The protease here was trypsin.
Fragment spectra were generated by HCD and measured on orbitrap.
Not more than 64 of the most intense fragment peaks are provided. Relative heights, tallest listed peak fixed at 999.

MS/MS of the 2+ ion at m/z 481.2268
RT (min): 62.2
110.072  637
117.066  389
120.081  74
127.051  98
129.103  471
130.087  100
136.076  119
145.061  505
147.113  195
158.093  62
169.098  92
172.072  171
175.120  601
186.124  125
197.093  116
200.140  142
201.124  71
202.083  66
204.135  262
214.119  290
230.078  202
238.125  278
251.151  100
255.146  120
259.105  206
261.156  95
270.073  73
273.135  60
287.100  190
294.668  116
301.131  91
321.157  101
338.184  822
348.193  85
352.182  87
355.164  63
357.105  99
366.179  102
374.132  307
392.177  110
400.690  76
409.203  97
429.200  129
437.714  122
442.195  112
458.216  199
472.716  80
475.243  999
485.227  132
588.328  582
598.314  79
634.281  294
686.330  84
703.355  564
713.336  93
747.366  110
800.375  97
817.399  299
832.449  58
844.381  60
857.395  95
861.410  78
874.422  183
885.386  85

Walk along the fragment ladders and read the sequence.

From precursor m/z 481.2268 and charge 2+, the neutral mass comes to 960.439 Da.

Starting from water plus a proton (19.018), the y series reads from the C-terminus:
y1 175.120: +156.102 = R
y2 338.184: +163.064 = Y
y3 475.243: +137.059 = H
y4 588.328: +113.085 = L/I
y5 703.355: +115.027 = D
y6 817.399: +114.044 = N
y7 874.422: +57.023 = G
Remaining mass between the last y ion and MH+: 87.02 = S

The b series is read from the N-terminus and starts from a proton (1.007):
b2 145.061: +144.054 = a gap that could be G + S
b3 259.105: +114.044 = N
b4 374.132: +115.027 = D

The peptide in the match is SGNDLHYR, at 960.441 Da by calculation. Caveat: nothing in these steps tells L from I.

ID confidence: secure, 99%
Marked peaks: H immonium 110.072 | a2 117.066 | b2-H2O 127.051 | Y immonium 136.076 | b2 145.061 | y1-NH3 158.093 | internal GN 172.072 | y1 175.120 | internal ND-CO 202.083 | internal ND 230.078 | internal LH 251.151 | b3 259.105 | internal HY-CO 273.135 | internal GND 287.100 | y4^2 294.668 | internal HY 301.131 | y2-NH3 321.157 | y2 338.184 | y5^2 352.182 | b4-NH3 357.105 | internal DLH 366.179 | b4 374.132 | y6-NH3^2 400.690 | y6^2 409.203 | y7-NH3^2 429.200 | y7^2 437.714 | y3-NH3 458.216 | prec-NH3^2 472.716 | y3 475.243 | y4 588.328 | y5-NH3 686.330 | y5 703.355 | y6-NH3 800.375 | y6 817.399 | y7-NH3 857.395 | y7 874.422